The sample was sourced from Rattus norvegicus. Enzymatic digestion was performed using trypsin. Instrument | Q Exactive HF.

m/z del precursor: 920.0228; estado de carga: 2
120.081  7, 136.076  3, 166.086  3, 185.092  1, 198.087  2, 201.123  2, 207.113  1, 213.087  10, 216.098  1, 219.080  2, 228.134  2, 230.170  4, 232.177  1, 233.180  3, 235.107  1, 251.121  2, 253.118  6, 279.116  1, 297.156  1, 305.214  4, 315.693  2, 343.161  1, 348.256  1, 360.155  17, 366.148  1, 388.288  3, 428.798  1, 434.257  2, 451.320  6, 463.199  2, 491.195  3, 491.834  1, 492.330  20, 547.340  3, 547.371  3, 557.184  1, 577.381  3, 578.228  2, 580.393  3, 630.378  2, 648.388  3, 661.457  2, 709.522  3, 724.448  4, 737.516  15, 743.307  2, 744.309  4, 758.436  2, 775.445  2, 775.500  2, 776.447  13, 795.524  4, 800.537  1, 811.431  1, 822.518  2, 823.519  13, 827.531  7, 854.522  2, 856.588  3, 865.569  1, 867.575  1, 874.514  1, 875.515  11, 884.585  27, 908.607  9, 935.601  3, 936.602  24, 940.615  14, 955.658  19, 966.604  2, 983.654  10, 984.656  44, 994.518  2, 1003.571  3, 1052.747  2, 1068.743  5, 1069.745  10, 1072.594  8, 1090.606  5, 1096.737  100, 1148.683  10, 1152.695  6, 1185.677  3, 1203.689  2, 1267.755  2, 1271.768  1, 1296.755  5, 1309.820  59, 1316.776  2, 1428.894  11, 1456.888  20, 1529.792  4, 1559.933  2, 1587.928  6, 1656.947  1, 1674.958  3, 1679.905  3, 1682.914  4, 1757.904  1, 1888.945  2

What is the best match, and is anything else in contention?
{"(+304.21)-K(+304.21)FVIPDFMSF": 0.99}

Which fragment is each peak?
120.081: immonium F; 166.086: y(1); 235.107: y(2)-H2O; 253.118: y(2); 305.214: cleaved tag; 360.155: internal PDF; 366.148: y(3)-H2O; 491.195: internal PDFM; 578.228: internal PDFMS; 709.522: a(1); 737.516: b(1); 743.307: y(6); 856.588: a(2); 884.585: b(2); 955.658: a(3); 983.654: b(3); 1068.743: a(4); 1096.737: b(4)

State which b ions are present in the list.
b1, b2, b3 and b4.